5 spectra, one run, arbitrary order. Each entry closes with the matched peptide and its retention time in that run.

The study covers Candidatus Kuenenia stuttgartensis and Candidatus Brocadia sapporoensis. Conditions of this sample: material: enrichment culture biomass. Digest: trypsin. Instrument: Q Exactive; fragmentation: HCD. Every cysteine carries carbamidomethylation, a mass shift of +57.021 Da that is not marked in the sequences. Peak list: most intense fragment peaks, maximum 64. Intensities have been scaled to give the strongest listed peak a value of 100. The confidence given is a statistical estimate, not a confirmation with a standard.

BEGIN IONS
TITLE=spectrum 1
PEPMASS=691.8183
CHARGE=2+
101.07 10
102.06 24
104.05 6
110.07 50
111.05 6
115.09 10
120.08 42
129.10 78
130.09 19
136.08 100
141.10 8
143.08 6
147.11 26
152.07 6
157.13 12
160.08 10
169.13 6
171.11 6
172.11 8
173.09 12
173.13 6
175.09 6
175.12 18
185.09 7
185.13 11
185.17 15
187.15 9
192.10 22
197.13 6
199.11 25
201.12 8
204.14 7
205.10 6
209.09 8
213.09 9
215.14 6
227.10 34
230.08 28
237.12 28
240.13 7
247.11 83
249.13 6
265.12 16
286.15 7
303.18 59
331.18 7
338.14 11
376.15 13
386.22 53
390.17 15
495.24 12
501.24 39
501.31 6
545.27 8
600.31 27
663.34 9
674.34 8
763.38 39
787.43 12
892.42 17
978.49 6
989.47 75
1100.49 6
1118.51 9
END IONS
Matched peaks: imm(E) = 102.06; imm(Y) = 136.08; y2 = 173.09; int. EP-CO = 199.11; int. EP-H2O = 209.09; int. EP = 227.10; a2 = 237.12; b2-H2O = 247.11; b2 = 265.12; b3-H2O = 376.15; y4 = 386.22; int. PEY = 390.17; y9 2+ = 495.24; y5 = 501.24; y6 = 600.31; y7 = 763.38; y8 = 892.42; y9 = 989.47; y10 = 1118.51
Peptide matches:
- YTEPEYVDGRGP	confident
Recorded at 45.4 min

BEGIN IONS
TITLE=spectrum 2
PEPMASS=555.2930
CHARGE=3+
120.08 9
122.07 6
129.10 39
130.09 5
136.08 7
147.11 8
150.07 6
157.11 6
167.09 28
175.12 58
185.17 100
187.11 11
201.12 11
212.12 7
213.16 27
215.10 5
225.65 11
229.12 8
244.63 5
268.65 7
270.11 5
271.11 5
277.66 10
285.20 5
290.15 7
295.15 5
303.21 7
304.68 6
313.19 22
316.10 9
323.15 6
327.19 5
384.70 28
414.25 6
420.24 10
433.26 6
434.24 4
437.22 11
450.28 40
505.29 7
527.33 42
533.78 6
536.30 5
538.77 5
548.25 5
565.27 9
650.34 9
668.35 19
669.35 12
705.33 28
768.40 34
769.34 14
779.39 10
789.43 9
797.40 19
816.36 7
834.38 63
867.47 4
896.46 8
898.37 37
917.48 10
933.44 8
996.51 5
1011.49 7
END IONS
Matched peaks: imm(F) = 120.08; y1-H2O = 157.11; y1 = 175.12; y3 2+ = 225.65; b5-H2O 2+ = 268.65; int. PGD = 270.11; b5 2+ = 277.66; b2 = 285.20; y2 = 303.21; b6 2+ = 327.19; b7 2+ = 384.70; y3-NH3 = 433.26; b8 2+ = 434.24; y3 = 450.28; b5-H2O = 536.30; y4-H2O = 650.34; y4 = 668.35; b7 = 768.40; y5-H2O = 779.39; y5 = 797.40; b8 = 867.47; y6 = 896.46; b9 = 996.51; y7 = 1011.49
Peptide matches:
- RKPGDVDVEW[+31.9898]FKR	probable
Recorded at 31.9 min

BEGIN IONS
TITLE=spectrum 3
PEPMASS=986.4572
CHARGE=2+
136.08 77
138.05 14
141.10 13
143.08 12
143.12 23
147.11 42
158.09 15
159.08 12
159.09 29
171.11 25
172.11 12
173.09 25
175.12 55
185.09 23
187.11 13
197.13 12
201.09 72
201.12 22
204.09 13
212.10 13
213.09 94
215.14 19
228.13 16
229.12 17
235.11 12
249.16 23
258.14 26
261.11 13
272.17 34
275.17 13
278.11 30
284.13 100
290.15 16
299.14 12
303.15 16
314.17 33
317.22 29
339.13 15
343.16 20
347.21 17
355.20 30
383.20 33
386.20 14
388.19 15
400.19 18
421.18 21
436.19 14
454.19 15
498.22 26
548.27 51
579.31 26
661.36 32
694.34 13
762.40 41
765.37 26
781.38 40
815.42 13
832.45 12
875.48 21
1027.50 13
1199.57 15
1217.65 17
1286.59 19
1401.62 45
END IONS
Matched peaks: y1 = 147.11; a3 = 258.14; y3 = 317.22; b5-H2O = 454.19; y5 = 579.31; y6 = 694.34; y7 = 781.38; y11 = 1199.57; y12 = 1286.59; y13 = 1401.62
Peptide matches:
- STPDAVDSGDFVSDFDGIK	probable
Recorded at 90.4 min

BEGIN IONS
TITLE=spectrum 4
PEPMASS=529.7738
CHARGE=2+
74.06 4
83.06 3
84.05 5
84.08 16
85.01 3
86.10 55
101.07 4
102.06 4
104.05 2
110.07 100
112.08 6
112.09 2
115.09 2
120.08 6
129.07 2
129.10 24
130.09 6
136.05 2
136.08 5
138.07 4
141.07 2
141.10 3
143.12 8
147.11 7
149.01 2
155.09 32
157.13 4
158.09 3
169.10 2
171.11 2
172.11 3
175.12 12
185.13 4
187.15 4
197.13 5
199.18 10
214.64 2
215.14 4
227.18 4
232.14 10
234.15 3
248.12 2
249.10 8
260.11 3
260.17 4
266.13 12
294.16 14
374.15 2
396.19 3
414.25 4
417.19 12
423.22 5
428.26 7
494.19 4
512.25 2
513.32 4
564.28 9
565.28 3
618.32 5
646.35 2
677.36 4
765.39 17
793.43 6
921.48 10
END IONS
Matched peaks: imm(E-H2O) = 84.05; imm(E) = 102.06; imm(H) = 110.07; imm(R-NH3) = 112.09; imm(F) = 120.08; y1-NH3 = 158.09; y1 = 175.12; y2 = 232.14; b2 = 294.16; b3-H2O = 423.22; y6 = 618.32; y7 = 765.39; y8 = 921.48
Peptide matches:
- HK[+27.9949]FSAVEGR	probable
Recorded at 20.8 min

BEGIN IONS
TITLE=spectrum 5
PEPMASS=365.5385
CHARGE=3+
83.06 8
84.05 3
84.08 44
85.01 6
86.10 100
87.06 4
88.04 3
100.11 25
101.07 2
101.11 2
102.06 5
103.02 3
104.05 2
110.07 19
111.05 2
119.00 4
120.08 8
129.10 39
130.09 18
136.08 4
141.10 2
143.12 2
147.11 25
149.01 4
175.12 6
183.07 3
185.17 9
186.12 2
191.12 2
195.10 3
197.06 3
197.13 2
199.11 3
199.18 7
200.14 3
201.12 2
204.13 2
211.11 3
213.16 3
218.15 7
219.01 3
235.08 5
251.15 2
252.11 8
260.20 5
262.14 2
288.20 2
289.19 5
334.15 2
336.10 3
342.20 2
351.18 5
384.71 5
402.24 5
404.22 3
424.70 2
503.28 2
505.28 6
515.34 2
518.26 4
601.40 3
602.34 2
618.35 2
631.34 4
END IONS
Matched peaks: imm(K-NH3) = 84.08; imm(L/I) = 86.10; imm(N) = 87.06; imm(K) = 101.11; imm(H) = 110.07; y1-H2O = 129.10; y1-NH3 = 130.09; y1 = 147.11; a2 = 185.17; y2-H2O = 200.14; y2-NH3 = 201.12; b2 = 213.16; y2 = 218.15; int. HL = 251.15; int. NH = 252.11; y3 = 289.19; int. VNH = 351.18; y7 2+ = 384.71; y4 = 404.22; y5 = 518.26; y6 = 631.34
Peptide matches:
- IVNHLNN[+0.9840]AAK	probable
Recorded at 10.6 min